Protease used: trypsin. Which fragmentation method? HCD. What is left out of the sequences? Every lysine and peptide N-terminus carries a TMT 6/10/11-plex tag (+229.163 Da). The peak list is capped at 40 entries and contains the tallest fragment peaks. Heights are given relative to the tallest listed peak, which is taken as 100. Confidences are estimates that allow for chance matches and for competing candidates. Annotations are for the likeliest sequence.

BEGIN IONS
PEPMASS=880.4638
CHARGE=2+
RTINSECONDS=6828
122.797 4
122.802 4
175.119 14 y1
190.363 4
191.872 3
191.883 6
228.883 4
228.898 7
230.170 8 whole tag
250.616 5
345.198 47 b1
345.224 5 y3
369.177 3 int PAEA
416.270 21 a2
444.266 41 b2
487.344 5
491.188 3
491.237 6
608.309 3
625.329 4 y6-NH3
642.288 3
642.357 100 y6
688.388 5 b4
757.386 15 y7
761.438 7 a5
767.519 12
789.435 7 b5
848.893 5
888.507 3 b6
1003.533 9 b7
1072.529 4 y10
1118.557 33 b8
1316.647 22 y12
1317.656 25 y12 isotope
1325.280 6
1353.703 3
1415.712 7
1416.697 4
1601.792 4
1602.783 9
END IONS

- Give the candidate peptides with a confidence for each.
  {"DVPFTVDDPAEAVR": 0.90}